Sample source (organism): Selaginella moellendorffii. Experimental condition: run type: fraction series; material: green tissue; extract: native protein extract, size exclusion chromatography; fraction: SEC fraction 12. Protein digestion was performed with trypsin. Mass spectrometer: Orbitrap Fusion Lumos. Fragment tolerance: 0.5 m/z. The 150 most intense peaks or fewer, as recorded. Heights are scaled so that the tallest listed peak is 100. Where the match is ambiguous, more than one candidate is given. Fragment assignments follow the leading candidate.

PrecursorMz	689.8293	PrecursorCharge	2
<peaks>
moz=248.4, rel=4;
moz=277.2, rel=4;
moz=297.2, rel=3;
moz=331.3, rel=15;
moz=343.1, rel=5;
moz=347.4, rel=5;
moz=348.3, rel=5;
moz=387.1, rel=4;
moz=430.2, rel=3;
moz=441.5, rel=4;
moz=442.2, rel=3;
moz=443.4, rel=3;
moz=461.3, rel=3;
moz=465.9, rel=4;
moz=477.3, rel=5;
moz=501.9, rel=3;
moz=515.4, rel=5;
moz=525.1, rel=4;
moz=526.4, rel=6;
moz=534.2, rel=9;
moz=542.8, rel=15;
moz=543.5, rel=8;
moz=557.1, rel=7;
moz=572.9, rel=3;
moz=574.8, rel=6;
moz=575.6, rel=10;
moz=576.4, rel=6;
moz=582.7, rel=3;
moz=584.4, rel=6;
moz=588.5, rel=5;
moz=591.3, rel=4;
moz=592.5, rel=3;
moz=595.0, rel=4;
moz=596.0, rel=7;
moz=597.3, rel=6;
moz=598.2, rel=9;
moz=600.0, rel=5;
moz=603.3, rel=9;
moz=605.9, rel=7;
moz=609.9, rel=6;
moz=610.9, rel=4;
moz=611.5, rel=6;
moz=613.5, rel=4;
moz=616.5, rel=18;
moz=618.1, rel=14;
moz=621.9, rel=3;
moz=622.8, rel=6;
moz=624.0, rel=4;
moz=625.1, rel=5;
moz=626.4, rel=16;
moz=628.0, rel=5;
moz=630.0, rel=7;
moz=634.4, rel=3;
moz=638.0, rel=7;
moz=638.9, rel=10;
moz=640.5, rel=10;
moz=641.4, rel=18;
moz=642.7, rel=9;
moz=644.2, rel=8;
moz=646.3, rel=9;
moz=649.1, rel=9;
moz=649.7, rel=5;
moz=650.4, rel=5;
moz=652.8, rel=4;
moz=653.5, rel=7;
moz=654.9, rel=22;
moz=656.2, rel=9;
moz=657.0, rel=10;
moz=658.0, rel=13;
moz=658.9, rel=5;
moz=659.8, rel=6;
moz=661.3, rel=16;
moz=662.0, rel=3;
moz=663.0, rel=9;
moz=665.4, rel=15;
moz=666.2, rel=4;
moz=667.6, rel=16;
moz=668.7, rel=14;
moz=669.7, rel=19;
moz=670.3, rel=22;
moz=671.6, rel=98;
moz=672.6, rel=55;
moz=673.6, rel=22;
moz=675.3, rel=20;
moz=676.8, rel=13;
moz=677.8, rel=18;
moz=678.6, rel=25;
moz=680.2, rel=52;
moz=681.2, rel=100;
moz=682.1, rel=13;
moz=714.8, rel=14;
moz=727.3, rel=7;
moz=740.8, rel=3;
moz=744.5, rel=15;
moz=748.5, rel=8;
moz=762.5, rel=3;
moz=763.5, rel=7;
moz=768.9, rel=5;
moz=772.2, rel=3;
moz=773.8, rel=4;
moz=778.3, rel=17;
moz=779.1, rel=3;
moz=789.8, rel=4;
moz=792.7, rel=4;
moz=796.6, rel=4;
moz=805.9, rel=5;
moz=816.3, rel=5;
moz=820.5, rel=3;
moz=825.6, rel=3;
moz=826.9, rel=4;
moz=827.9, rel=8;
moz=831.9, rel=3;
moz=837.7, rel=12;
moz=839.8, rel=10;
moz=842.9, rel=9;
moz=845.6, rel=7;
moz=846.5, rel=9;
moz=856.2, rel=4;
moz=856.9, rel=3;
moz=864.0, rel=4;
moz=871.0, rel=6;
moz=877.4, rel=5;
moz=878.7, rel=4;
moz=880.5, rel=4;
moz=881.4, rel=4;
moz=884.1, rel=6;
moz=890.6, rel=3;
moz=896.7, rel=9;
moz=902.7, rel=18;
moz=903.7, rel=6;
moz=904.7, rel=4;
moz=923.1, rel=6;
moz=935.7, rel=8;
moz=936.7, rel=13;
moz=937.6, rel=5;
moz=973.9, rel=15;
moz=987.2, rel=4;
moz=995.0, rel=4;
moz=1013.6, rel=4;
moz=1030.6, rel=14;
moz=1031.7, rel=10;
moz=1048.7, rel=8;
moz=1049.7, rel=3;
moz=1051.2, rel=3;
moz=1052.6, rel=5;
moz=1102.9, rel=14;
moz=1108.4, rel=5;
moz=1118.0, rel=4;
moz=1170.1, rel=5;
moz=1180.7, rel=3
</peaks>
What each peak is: 681.2 precursor-H2O++, 902.7 y(9), 616.5 y(6), 744.5 y(7), 331.3 y(3), 1030.6 b(10)-H2O, 1031.7 b(10)-H2O isotope, 1048.7 b(10), 763.5 b(7), 845.6 y(8), 903.7 y(9) isotope, 477.3 b(4), 277.2 b(2), 1049.7 b(10) isotope, 820.5 b(8)
ID: FEEAGTQGDLPSK
Conf.: very strong, 99%
PTMs: none
Molecular formula: C59H91N15O23
Theoretical neutral mass: 1377.6412 Da
Matched intensity: 16%
Neutral mass: 1377.644 Da
Order not fixed by the main ion series: F1-E2, E3-A4, D9-L10, P11-K13